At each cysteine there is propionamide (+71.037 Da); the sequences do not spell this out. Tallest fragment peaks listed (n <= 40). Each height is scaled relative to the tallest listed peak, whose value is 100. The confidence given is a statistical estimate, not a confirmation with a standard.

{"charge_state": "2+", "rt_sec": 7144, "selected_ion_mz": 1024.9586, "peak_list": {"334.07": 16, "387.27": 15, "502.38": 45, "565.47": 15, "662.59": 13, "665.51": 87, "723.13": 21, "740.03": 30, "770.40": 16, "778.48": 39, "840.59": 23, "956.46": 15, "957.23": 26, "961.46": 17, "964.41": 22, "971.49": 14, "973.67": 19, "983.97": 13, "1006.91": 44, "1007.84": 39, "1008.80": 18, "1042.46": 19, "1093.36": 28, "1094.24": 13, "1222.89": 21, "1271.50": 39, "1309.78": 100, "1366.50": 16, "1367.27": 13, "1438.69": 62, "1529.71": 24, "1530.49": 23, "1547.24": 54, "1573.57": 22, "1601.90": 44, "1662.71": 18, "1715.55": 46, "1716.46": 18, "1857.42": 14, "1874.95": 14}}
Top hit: M[Oxidation]WNYESEEDALYDVLR (confidence 0.85); else another sequence or form (confidence 0.15)
Chemical formula: C90H129N21O32S
Calculated monoisotopic mass: 2047.8833 Da
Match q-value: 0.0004
Observed mass: 2047.903 Da
Residues whose order the peaks leave open: M1-W2, D9-A10, V14-L15
Peaks accounted for: 1309.78 is y11+, 665.51 is y5+, 1438.69 is y12+, 1715.55 is y14+, 502.38 is y4+, 1601.90 is y13+, 778.48 is y6+, 1271.50 is b10+, 740.03 is b5+, 1093.36 is y9+, 1529.71 is b12-H2O+, 964.41 is y8+, 1222.89 is y10+, 723.13 is b5-NH3+, 1716.46 is y14+ iso1, 1662.71 is b13+, 334.07 is b2+, 1366.50 is b11-H2O+, 956.46 is b7+, 387.27 is y3+, 1874.95 is b15+, 1094.24 is y9+ iso1

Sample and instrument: Sampled organism(s): Eubacterium maltosivorans. Recorded for this sample: material: cells; time: late exponential phase. Peptides were produced with trypsin as the protease. Run on LTQ Orbitrap, fragmented with CID. Fragments were measured at unit resolution, so match them within 0.5 m/z.